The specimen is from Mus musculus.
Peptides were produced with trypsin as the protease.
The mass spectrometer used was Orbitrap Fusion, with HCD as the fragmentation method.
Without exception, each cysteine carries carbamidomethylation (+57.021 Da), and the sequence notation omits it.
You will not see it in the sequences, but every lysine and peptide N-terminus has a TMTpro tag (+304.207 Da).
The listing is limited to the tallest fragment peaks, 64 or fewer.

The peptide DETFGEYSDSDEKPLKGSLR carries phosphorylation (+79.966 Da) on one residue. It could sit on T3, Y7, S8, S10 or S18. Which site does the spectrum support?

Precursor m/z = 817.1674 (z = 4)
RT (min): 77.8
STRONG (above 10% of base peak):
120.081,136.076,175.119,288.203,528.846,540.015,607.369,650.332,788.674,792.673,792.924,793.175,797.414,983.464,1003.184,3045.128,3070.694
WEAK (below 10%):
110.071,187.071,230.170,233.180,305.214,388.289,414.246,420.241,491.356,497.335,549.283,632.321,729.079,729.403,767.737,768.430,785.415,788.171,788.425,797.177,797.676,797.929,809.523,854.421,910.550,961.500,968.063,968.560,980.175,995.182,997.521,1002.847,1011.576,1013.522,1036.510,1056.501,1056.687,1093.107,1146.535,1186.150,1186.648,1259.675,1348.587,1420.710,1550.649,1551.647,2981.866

Result: site S18, DETFGEYSDSDEKPLKGS[Phospho]LR. S18, not S10, is consistent with b13++ at 1056.501 and b11 at 1550.649. For b13++ at 1056.501, b9 at 1348.587 and b11 at 1550.649, S18 gives a match and placement on S8 gives none. Evidence: b13++ at 1056.501, b9 at 1348.587 and b11 at 1550.649. Fits S18. Does not fit Y7.

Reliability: high, 99%
Assigned peaks: 175.119 y1 +R; 288.203 y2 +L; 420.241 b1 +D; 549.283 b2 +E; 650.332 b3 +T; 854.421 b5 +FG; 983.464 b6 +E; 1146.535 b7 +Y; 1348.587 b9 +SD; 1550.649 b11 +SD; 1056.501 b13++ +EK; 414.246 y4-H3PO4; 1056.687 y7-H3PO4; 528.846 y7-H3PO4++; 809.523 y9-H3PO4++; 910.550 y11-H3PO4++; 968.063 y12-H3PO4++; 1011.576 y13-H3PO4++; 1093.107 y14-H3PO4++; 1186.150 y16-H3PO4++; 1259.675 y17-H3PO4++; 632.321 b3-H2O; 792.673 parent-H3PO4++++; 120.081 Imm-F; 136.076 Imm-Y; 305.214 tag ion; 792.924 parent-H3PO4++++ isotope; 793.175 parent-H3PO4++++ 2nd isotope; 968.560 y12-H3PO4++ isotope; 1186.648 y16-H3PO4++ isotope; 1551.647 b11 isotope